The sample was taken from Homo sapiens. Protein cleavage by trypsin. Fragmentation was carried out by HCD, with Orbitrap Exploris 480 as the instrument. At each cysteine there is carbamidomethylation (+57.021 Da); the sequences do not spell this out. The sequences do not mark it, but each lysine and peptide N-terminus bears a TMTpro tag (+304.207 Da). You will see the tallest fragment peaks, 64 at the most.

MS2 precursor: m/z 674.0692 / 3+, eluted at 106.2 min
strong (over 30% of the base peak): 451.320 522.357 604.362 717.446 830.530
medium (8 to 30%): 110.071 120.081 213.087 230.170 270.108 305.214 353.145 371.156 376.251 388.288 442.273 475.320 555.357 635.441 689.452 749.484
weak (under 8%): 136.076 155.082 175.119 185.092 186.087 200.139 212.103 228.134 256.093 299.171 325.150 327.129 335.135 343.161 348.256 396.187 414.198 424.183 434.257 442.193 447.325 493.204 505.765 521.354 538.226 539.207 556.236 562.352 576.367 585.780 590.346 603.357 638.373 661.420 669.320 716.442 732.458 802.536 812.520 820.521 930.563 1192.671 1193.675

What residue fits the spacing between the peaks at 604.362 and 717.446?
Spacing 113.084 -> leucine or isoleucine (L/I), residue mass 113.084.

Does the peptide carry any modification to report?
No modifications to list.

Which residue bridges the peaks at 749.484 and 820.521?
Difference 71.037, in line with alanine (A) (residue mass 71.037).

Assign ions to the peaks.
b4	717.45
b3	604.36
b5	830.53
y2	522.36
y1	451.32
b1	376.25
int(PD)	213.09
b2	475.32
int(PDG)	270.11
intact tag	305.21
y3	635.44
y4	749.48
a4	689.45
int(PDGT)	371.16
int(PDGTAN)	556.24
a5	802.54
int(PD-CO)	185.09
a3	576.37
y5	820.52
int(NL-CO)	200.14
int(AN)	186.09
a1	348.26
y4-NH3	732.46
int(NL)	228.13
int(PDGTA)	442.19
b5-H2O	812.52
int(ANL)	299.17
a2	447.33

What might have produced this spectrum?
{"AVELLPDGTANLAK": "firm"}